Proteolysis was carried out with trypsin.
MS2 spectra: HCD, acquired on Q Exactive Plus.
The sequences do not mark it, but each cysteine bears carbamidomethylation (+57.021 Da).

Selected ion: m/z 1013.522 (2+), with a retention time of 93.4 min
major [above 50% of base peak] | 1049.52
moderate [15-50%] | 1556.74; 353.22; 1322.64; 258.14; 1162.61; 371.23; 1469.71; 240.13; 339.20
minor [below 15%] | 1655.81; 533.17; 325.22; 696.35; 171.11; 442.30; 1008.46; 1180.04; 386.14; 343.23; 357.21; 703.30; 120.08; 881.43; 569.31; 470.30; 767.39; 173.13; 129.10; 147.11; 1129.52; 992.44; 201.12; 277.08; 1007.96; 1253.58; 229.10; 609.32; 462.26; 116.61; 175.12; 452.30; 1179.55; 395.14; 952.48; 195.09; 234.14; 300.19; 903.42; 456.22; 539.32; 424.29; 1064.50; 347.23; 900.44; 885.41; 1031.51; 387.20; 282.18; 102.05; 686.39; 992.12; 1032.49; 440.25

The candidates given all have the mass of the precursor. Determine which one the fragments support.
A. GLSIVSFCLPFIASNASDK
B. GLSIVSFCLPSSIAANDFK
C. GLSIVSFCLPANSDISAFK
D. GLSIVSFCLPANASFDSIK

D
For the b and y ions, the match counts are 12 for A, 12 for B, 14 for C and 18 for D.

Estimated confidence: near certain, 99%
What each peak is:
120.08,immonium F
129.10,y1-H2O
147.11,y1
171.11,b2
173.13,LS-CO internal
201.12,LS internal
240.13,b3-H2O
258.14,b3
282.18,LPA internal
300.19,SIV internal
343.23,a4
347.23,y3
353.22,b4-H2O
371.23,b4
395.14,SFC internal
442.30,a5
462.26,y4
470.30,b5
539.32,b6-H2O
609.32,y5
686.39,b7-H2O
696.35,y6
767.39,y7
881.43,y8
952.48,y9
1031.51,y10-H2O
1032.49,y10-NH3
1049.52,y10
1162.61,y11
1322.64,y12
1469.71,y13
1556.74,y14
1655.81,y15